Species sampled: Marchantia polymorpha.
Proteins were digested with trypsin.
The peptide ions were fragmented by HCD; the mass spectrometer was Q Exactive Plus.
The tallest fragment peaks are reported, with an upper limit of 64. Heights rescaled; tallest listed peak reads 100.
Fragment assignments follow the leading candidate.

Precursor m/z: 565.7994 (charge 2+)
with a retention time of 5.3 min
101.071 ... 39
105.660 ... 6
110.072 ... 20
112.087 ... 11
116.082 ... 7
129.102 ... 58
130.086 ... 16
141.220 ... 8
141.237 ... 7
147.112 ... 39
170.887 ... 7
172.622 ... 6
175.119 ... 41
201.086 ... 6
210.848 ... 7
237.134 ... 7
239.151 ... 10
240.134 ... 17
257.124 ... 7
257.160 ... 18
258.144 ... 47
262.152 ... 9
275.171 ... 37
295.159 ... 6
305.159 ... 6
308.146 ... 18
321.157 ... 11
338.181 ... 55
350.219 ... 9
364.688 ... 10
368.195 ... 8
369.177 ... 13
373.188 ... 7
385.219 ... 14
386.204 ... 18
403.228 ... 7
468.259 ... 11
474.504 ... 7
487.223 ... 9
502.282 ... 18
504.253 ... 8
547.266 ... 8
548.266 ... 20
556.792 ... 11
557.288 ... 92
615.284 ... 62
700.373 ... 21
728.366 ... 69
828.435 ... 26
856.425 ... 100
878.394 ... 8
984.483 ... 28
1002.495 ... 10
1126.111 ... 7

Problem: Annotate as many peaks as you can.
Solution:
* 101.07 = imm Q
* 112.09 = imm R-NH3
* 129.10 = y1-H2O
* 130.09 = y1-NH3
* 147.11 = y1
* 257.12 = QQ internal
* 257.16 = y2-H2O
* 258.14 = y2-NH3
* 275.17 = y2
* 308.15 = b5^2
* 364.69 = b6^2
* 385.22 = y3-H2O
* 386.20 = y3-NH3
* 403.23 = y3
* 487.22 = b4
* 556.79 = precursor-H2O^2
* 557.29 = precursor-NH3^2
* 615.28 = b5
* 700.37 = a6
* 728.37 = b6
* 828.44 = a7
* 856.43 = b7
* 984.48 = b8

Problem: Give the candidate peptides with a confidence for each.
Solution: RSENQLQQK
How sure: almost certain

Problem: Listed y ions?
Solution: y1, y2 and y3.

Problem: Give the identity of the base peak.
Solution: Peak m/z 856.425 -> b7: the first 7 residues (RSENQLQ), charge 1+.